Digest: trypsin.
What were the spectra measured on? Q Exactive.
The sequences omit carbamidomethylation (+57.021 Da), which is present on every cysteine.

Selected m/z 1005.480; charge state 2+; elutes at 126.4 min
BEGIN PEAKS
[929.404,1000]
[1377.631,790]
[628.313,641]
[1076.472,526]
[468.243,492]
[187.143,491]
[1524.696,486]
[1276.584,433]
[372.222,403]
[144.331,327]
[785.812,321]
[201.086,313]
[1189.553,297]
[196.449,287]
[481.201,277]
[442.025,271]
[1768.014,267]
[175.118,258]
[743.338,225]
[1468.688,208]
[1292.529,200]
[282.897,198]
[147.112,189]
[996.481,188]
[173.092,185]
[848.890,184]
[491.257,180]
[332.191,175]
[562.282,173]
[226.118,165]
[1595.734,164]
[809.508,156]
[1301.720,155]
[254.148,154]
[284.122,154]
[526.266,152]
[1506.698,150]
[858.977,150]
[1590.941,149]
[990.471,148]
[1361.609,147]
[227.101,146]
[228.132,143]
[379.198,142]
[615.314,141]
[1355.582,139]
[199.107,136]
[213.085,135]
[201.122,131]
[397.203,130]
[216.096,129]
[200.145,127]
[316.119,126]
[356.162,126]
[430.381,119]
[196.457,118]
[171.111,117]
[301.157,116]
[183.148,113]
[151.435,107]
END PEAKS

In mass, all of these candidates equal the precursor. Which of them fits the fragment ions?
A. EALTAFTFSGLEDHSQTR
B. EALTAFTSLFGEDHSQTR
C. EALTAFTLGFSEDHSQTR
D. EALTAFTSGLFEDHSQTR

Best fit: B
b and y ions that find a matching peak: 10 for A, 13 for B, 10 for C and 11 for D.

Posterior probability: 99%
Matched peaks: y_1 +R 175.12 | y_4 +SQT 491.26 | y_5 +H 628.31 | y_6 +D 743.34 | y_8 +GE 929.40 | y_9 +F 1076.47 | y_10 +L 1189.55 | y_11 +S 1276.58 | y_12 +T 1377.63 | y_13 +F 1524.70 | y_14 +A 1595.73 | y_15^2+ +T 848.89 | b_2 +EA 201.09 | y_13-18 1506.70 | b_4-18 397.20 | b_5-18 468.24 | b_6-18 615.31 | a_2 173.09 | internal SL 201.12 | internal SQ 216.10